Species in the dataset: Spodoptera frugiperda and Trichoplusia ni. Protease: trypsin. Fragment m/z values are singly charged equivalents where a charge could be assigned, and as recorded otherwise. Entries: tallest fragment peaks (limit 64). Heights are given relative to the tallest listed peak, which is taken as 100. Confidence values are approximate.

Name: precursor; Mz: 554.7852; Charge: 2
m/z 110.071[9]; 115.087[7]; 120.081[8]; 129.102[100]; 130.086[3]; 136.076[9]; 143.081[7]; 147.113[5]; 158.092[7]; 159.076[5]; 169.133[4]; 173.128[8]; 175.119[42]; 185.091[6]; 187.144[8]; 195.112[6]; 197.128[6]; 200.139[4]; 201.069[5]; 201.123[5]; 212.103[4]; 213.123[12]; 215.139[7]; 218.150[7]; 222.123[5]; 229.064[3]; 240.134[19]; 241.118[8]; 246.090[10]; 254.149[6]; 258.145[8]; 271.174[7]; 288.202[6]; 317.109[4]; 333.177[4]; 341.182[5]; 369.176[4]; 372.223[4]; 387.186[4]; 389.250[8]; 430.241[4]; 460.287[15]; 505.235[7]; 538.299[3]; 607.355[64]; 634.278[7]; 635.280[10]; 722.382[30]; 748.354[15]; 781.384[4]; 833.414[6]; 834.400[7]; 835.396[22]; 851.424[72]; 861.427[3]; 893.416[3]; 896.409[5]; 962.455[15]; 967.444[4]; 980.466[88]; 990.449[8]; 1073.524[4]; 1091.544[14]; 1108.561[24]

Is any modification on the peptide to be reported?
No modification to report.

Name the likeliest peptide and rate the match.
KEEDFATLR
Match probability: 0.99

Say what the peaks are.
175.119 = y1 | 288.202 = y2 | 389.250 = y3 | 460.287 = y4 | 607.355 = y5 | 722.382 = y6 | 851.424 = y7 | 980.466 = y8 | 258.145 = b2 | 387.186 = b3 | 158.092 = y1-NH3 | 271.174 = y2-NH3 | 372.223 = y3-NH3 | 833.414 = y7-H2O | 834.400 = y7-NH3 | 962.455 = y8-H2O | 240.134 = b2-H2O | 241.118 = b2-NH3 | 369.176 = b3-H2O | 1108.561 = prec | 187.144 = int. TL-CO | 197.128 = int. TL-H2O | 215.139 = int. TL | 120.081 = imm(F)

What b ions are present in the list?
b2 and b3.

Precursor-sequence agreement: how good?
The deviation from the calculated m/z of 554.7853 is -0.2 ppm.